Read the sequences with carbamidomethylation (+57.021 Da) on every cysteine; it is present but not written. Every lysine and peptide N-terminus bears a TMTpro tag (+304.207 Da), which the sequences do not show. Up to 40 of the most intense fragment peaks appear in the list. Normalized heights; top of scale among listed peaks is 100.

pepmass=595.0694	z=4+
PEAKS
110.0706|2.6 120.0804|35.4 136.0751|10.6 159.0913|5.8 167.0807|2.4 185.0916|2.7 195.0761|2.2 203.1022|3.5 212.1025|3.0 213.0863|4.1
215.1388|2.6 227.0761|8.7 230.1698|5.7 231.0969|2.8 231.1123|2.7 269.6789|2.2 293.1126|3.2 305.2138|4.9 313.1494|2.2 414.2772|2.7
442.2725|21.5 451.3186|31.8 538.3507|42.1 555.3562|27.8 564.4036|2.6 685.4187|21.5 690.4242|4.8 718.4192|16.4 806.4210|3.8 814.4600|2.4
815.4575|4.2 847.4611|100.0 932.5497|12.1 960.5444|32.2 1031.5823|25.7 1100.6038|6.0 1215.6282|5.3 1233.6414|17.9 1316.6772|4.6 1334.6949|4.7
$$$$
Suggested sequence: HLYEIASDTQTEFSK (firm)
Mods: only the fixed ones; Molecular formula: C94[13C]14H167N21[15N]4O34; Precursor mass error: +1.1 ppm; Bond coverage: 12 of 14
Fragment annotation: 110.07 -> immonium H, 120.08 -> immonium F, 136.08 -> immonium Y, 203.10 -> internal-TE-CO, 213.09 -> internal-TE-H2O, 231.10 -> internal-TE, 269.68 -> y2 2+, 293.11 -> internal-YE, 305.21 -> tag ion, 414.28 -> a1, 442.27 -> b1, 451.32 -> y1, 538.35 -> y2, 555.36 -> b2, 685.42 -> y3, 690.42 -> a3, 718.42 -> b3, 814.46 -> y4, 847.46 -> b4, 932.55 -> a5, 960.54 -> b5, 1031.58 -> b6, 1100.60 -> b7-H2O, 1215.63 -> b8-H2O, 1233.64 -> b8, 1316.68 -> b9-H2O, 1334.69 -> b9

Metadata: Digestion: trypsin. Mass spectrometer: Orbitrap Exploris 480. Multiply charged fragments may be listed at their singly charged m/z, since the data were charge-deconvoluted.